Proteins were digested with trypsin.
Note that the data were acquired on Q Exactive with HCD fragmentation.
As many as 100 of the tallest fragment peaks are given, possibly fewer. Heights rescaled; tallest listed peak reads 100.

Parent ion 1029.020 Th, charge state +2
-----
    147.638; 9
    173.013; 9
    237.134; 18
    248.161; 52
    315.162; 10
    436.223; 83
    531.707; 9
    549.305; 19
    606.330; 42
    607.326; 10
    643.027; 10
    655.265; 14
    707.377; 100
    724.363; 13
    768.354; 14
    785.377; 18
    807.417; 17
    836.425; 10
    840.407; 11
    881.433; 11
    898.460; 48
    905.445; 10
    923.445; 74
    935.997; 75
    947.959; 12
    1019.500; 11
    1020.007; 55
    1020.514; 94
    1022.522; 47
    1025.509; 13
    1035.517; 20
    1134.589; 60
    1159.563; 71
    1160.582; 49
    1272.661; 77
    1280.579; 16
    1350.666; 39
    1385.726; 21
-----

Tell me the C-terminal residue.
K, that is, lysine.

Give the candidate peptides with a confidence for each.
1. ADKENNILHVTDTGIGMTK (confidence 99%)

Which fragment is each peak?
[(707.377, "y7"), (1020.514, "p-17^2"), (436.223, "y4"), (1272.661, "y12"), (935.997, "y17^2"), (923.445, "y9"), (1159.563, "y11"), (1134.589, "b10"), (1020.007, "p-18^2"), (248.161, "y2"), (898.460, "b8"), (1022.522, "y10"), (606.330, "y6"), (1350.666, "b12"), (1385.726, "y13"), (1035.517, "b9"), (549.305, "y5"), (237.134, "int(HV)"), (785.377, "b7"), (807.417, "y15^2"), (768.354, "b7-17"), (655.265, "b6-17"), (881.433, "b8-17"), (905.445, "b17^2"), (315.162, "b3")]

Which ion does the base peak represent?
At m/z 707.377 the ion is y7, which denotes the last 7 residues (TGIGMTK), charge 1+.

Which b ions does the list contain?
b3, b7, b8, b9, b10, b12 and b17.

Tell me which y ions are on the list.
y2, y4, y5, y6, y7, y9, y10, y11, y12, y13, y15 and y17.